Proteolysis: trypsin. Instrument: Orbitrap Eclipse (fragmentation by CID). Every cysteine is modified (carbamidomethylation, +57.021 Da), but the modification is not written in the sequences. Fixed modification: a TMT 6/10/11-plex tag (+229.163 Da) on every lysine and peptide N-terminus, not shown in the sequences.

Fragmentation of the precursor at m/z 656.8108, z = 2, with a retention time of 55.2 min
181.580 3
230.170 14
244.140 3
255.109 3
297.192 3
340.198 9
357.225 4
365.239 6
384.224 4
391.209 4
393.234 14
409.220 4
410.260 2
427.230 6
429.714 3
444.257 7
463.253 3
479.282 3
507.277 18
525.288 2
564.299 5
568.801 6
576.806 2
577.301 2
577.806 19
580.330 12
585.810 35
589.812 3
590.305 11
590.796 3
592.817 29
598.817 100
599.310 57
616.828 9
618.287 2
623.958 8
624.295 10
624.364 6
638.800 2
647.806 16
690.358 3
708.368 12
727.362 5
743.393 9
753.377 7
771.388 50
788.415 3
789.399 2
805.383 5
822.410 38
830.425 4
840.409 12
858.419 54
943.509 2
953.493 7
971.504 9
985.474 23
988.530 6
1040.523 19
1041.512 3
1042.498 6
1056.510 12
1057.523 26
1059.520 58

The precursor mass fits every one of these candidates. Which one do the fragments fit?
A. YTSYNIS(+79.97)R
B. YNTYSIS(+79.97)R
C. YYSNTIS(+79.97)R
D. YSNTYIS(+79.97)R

The answer is B. Matched b and y ions stand at 3 for A, 5 for B, 3 for C and 3 for D.

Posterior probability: 99%
Fragment ions: b1 +Y = 393.234, b2 +N = 507.277, b4 +TY = 771.388, b5 +S = 858.419, b6 +I = 971.504, y2-H3PO4 = 244.140, y3-H3PO4 = 357.225, y4-H3PO4 = 444.257, y6-H3PO4 = 708.368, y7-H3PO4 = 822.410, b4-H2O = 753.377, b5-H2O = 840.409, b6-H2O = 953.493, b7-H3PO4 = 1040.523, a1 = 365.239, a2 = 479.282, a3 = 580.330, a4 = 743.393, a5 = 830.425, a6 = 943.509, prec-H2O^2 = 647.806, cleaved tag = 230.170